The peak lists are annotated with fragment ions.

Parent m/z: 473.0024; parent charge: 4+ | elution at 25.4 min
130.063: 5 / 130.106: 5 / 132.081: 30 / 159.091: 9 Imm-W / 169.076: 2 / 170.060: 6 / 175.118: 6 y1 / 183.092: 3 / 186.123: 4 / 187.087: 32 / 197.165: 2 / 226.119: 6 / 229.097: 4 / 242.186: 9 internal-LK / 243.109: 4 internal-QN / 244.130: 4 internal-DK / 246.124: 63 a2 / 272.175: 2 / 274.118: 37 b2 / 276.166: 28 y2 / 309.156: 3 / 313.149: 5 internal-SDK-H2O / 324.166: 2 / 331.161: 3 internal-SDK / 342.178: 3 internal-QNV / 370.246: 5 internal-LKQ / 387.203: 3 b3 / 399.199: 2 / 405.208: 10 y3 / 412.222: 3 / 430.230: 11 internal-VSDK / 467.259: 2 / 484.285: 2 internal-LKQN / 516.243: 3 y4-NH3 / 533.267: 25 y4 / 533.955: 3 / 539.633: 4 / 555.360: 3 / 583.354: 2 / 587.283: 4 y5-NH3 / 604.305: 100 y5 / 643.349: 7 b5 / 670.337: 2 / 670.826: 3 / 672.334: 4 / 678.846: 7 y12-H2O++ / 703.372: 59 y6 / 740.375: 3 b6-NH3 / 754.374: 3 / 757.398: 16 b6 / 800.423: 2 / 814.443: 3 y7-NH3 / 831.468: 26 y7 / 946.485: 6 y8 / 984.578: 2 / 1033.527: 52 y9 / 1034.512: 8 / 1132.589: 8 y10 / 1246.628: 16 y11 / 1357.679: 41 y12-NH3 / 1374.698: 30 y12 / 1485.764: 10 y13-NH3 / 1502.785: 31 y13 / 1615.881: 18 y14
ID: SWLKQNVSDKVAQETR (secure)
Mods: none
Calculated monoisotopic mass: 1887.9803 Da
Matched intensity: 82%
Cleavages seen: 14 of 15
Protein: Triosephosphate isomerase (SMACR_02004, A0A8S8ZJU5)
Protein positions: 192-207
Precursor neutral mass: 1887.980 Da
Order taken from the database: S1-W2

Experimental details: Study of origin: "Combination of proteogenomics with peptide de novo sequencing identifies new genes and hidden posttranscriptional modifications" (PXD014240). Origin (species): Sordaria macrospora. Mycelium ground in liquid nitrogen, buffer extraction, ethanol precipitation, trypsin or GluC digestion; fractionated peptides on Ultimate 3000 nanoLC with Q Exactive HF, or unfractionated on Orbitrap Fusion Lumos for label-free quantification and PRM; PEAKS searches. Experimental condition: strain: R19027 (wild type); genotype: wild type; genome: PRJNA391581; material: mycelium; time: 7 days; medium: BMM liquid medium; method: trypsin digestion, pH 8. The protease used was trypsin.